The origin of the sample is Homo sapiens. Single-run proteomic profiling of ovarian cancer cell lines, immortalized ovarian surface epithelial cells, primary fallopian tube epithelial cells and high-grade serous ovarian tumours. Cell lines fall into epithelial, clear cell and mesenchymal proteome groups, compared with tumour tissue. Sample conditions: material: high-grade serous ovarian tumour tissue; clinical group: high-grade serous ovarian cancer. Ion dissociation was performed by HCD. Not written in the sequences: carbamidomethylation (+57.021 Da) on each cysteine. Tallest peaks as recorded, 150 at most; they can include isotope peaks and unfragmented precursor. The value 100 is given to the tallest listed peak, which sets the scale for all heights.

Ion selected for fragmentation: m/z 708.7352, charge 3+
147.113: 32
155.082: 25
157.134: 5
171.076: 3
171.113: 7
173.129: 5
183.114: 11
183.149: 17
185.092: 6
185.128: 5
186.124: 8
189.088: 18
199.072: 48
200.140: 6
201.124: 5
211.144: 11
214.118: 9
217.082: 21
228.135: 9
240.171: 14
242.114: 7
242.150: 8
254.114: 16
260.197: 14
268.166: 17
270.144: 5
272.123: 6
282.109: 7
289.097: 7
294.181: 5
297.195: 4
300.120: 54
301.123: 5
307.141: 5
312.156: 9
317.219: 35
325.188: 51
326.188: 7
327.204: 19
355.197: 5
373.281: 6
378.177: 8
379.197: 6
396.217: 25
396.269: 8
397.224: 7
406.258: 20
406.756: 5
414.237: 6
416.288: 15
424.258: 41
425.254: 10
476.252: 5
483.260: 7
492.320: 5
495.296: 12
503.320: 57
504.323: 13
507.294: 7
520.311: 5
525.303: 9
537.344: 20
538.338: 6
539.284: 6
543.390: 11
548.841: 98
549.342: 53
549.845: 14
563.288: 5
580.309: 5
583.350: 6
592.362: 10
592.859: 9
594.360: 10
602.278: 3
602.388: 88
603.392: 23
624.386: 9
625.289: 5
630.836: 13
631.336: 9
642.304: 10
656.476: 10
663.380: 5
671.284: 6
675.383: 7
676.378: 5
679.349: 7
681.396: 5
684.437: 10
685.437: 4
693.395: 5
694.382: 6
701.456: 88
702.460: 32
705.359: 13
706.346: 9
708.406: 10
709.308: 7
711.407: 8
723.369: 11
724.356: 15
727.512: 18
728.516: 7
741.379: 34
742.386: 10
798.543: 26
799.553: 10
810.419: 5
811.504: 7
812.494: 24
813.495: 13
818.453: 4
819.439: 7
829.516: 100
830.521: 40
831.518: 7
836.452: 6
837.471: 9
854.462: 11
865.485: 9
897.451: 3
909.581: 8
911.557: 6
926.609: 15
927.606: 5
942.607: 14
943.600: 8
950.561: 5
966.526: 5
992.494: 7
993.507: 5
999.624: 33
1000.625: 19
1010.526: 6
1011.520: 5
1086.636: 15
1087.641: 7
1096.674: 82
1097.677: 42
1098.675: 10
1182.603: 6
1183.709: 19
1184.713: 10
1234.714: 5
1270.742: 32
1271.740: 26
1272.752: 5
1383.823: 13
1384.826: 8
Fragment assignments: 147.113 (y1 +K) | 260.197 (y2 +I) | 317.219 (y3 +G) | 416.288 (y4 +V) | 503.320 (y5 +S) | 602.388 (y6 +V) | 701.456 (y7 +V) | 829.516 (y8 +Q) | 942.607 (y9 +I) | 999.624 (y10 +G) | 1096.674 (y11 +P) | 548.841 (y11(2+)) | 1183.709 (y12 +S) | 592.362 (y12(2+)) | 811.504 (y8-H2O) | 812.494 (y8-NH3) | 406.258 (y8-H2O(2+)) | 583.350 (y12-H2O(2+)) | 155.082 (internal-PG) | 171.113 (internal-GI) | 183.149 (internal-PL-CO) | 185.092 (internal-SP) | 186.124 (internal-NV-CO) | 200.140 (internal-LN-CO) | 211.144 (internal-PL) | 214.118 (internal-NV) | 228.135 (internal-LN) | 242.114 (internal-SPG) | 242.150 (internal-IQ) | 268.166 (internal-PGI) | 325.188 (internal-PLN) | 327.204 (internal-LNV) | 355.197 (internal-SPGI) | 414.237 (internal-QVVS) | 424.258 (internal-PLNV) | 495.296 (internal-PGIQV) | 537.344 (internal-PLNVL) | 594.360 (internal-PGIQVV) | 326.188 (internal-PLN+i) | 406.756 (y8-H2O(2+)+i) | 504.323 (y5+i) | 549.342 (y11(2+)+i) | 549.845 (y11(2+)+2i) | 592.859 (y12(2+)+i) | 603.392 (y6+i) | 702.460 (y7+i) | 813.495 (y8-NH3+i) | 830.521 (y8+i) | 831.518 (y8+2i) | 1000.625 (y10+i) | 1097.677 (y11+i) | 1098.675 (y11+2i) | 1184.713 (y12+i)
Peptide candidates:
1. (+42.01)-TTPLNVLCSPGIQVVSVGIK: fairly high, 90%
PTMs: acetylation on the N-terminus; Calculated monoisotopic mass: 2123.1660 Da; Mass error: +8.3 ppm; Backbone bonds with an ion: 12 of 19; Species: Homo sapiens; Order not fixed by the main ion series: T1-C8